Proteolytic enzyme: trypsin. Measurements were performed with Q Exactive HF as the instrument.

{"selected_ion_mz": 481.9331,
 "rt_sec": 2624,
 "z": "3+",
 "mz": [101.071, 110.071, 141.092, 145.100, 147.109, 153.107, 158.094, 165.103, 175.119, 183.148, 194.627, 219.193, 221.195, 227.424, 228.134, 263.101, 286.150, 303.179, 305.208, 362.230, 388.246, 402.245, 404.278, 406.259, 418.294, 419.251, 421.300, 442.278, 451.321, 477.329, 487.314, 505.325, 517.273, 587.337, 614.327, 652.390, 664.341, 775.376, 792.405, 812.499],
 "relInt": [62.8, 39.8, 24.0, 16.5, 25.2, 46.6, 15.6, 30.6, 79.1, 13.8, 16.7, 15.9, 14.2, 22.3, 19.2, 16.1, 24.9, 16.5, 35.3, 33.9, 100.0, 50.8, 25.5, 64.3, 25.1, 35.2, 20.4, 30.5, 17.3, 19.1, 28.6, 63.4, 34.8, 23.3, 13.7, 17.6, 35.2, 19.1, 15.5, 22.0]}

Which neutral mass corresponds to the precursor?
The neutral mass is 1442.777 Da, from (m/z − 1.00728) × 3.

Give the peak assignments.
175.119 y1+, 303.179 y2+, 402.245 y3+, 517.273 y4+, 664.341 y5+, 792.405 y6+, 406.259 b1+, 505.325 b2+, 652.390 b3+, 158.094 y1-NH3+, 286.150 y2-NH3+, 775.376 y6-NH3+, 487.314 b2-H2O+, 477.329 a2+, 101.071 Q immonium

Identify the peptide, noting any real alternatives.
[+304.2054]-TVFQFDVQR, 99%

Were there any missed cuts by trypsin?
The peptide contains none.

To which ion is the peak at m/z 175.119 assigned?
The ion y1+ accounts for m/z 175.119: the last residue (R), charge 1+.

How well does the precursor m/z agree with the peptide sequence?
Referenced to the computed m/z of 481.9348, the error is -3.5 ppm.

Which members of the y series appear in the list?
y1, y2, y3, y4, y5 and y6.